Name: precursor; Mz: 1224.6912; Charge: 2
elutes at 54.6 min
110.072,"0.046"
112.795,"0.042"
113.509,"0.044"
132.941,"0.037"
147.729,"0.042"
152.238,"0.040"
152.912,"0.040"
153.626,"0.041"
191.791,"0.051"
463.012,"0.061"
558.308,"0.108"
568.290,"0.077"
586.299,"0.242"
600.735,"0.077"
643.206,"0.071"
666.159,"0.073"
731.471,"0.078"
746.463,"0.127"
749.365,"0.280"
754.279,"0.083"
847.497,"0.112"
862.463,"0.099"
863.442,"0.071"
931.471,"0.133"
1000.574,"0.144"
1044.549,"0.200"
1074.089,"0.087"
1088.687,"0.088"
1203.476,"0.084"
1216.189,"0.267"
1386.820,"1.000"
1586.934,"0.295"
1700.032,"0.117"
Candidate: TISFHYLSLPSNLKTPITLFR
ID confidence: 90%
Modified residues: none | Calculated monoisotopic mass: 2447.3577 Da | Error: +4.2 ppm | Explained intensity: 76% | Backbone bonds with an ion: 9 of 20 | Order taken from the database: T1-S3, S8-L9, P10-N12, L13-K14, P16-R21
Peak annotations: y6 at 746.463, y7 at 847.497, y9 at 1088.687, y12 at 1386.820, y14 at 1586.934, y15 at 1700.032, y17(2+) at 1000.574, y18(2+) at 1074.089, b5 at 586.299, b6 at 749.365, b5-H2O at 568.290, b8-H2O at 931.471, b9-H2O at 1044.549, a5 at 558.308, prec-NH3(2+) at 1216.189, H immonium at 110.072

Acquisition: Sample origin: Homo sapiens. Digestion protease: trypsin. Method used for fragmentation: HCD.